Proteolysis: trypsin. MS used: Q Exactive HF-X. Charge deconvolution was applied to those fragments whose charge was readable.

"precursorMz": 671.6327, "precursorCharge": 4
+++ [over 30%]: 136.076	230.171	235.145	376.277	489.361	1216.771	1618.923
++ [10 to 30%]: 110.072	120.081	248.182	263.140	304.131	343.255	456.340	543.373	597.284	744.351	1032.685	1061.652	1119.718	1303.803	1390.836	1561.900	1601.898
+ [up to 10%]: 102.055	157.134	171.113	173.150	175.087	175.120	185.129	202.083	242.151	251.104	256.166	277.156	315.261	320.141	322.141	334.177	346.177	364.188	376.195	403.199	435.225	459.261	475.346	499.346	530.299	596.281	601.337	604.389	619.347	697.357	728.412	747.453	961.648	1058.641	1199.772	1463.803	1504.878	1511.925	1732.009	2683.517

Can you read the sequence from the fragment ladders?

Neutral precursor mass: 2682.502 Da, from m/z 671.6327 at charge 4+.

Reading the y ions from the C-terminus, with water plus a proton (19.018) as the start:
y1 376.277: +357.259 = K(+229.16)
y2 489.361: +113.084 = L/I
y3 604.389: +115.028 = D
y4 961.648: +357.259 = K(+229.16)
y5 1032.685: +71.037 = A
y6 1119.718: +87.033 = S
y7 1216.771: +97.053 = P
y8 1303.803: +87.032 = S
y9 1390.836: +87.033 = S
y10 1504.878: +114.042 = N
y11 1561.900: +57.022 = G
y12 1618.923: +57.023 = G
y13 1732.009: +113.086 = L/I
Spacing between the final y ion and MH+: 951.50 = a stretch of undetermined residues

b ions, from the N-terminus, starting at a proton (1.007):
b2 263.140: +262.133 = a gap consistent with V + Y
b3 334.177: +71.037 = A
b? 697.357: +363.180 = a stretch of undetermined residues

Across the two ladders, b 697.357 to the complement of y 1732.009: 255.15 = a gap consistent with R + V

Sequence with mass gaps: <262.133>A<363.180><255.15>LGGNSSPSAK(+229.16)DLK(+229.16). I and L are not distinguished.

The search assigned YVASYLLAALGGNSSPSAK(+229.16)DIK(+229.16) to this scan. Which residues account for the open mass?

262.133 = YV (calculated 262.132)
363.180 = SYL (calculated 363.179)
255.15 = LAA (calculated 255.158)
The whole peptide comes to 2682.500 Da, against 2682.502 measured.

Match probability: 0.99
Assignments: y7 1216.77, immonium Y 136.08, intact tag 230.17, a2 235.15, y12 1618.92, y1 376.28, y2 489.36, y8 1303.80, y6 1119.72, b2 263.14, y9 1390.84, y11 1561.90, ASY-H2O internal 304.13, y12-NH3 1601.90, y5 1032.69, y3 604.39, y4 961.65, LA internal 185.13, SYL internal 364.19, SY internal 251.10, LA-CO internal 157.13, ASYL internal 435.23, y10 1504.88, y13 1732.01, ASY internal 322.14, b6 697.36, LAA internal 256.17, b3 334.18, VA internal 171.11, ALG internal 242.15, YL internal 277.16, PSAK(+229.16)D internal 728.41, SYL-H2O internal 346.18, NS internal 202.08, b4-H2O 403.20, precursor 2683.52